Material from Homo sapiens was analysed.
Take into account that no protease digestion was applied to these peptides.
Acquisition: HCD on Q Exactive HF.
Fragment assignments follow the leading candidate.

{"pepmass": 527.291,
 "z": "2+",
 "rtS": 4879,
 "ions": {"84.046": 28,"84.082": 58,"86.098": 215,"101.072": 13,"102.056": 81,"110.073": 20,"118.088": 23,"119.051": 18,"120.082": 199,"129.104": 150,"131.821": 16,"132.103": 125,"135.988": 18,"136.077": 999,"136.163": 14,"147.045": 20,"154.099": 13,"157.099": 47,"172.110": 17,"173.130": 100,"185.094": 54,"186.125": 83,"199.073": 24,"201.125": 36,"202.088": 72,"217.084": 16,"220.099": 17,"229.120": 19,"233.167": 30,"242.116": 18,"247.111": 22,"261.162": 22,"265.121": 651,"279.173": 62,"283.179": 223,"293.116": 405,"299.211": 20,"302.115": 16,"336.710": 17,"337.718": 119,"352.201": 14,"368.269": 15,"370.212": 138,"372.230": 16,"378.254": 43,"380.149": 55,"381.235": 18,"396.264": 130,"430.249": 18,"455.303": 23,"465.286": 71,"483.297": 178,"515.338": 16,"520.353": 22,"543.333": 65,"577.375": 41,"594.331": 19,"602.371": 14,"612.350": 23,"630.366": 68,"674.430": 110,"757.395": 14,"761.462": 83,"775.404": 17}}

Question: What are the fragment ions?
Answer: {"y1+": 132.103, "y2+": 279.173, "y4+": 520.353, "y5+": 577.375, "y6+": 674.430, "y6++": 337.718, "y7+": 761.462, "y7++": 381.235, "b2+": 293.116, "b3+": 380.149, "b7+": 775.404, "y2-H2O+": 261.162, "y7-H2O++": 372.230, "b7-H2O+": 757.395, "a2+": 265.121, "int(SP-CO)": 157.099, "int(SP)": 185.094, "int(GK)": 186.125, "int(ES-H2O)": 199.073, "int(ES)": 217.084, "int(SPG)": 242.116, "int(PGK)": 283.179, "int(GKI)": 299.211, "int(SPGK)": 370.212, "int(PGKI)": 396.264, "int(PGKIF)": 543.333, "immonium E-H2O": 84.046, "immonium K-NH3": 84.082, "immonium L/I": 86.098, "immonium E": 102.056, "immonium F": 120.082, "immonium Y": 136.077}

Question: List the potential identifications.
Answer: YESPGKIFL 0.99

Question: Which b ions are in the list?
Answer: b2, b3 and b7.

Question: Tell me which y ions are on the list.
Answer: y1, y2, y4, y5, y6 and y7.

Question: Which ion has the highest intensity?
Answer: m/z 136.077 = immonium Y; the immonium ion of tyrosine.

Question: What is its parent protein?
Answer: Mis18-binding protein 1 (MIS18BP1, Q6P0N0), residues 108 to 116.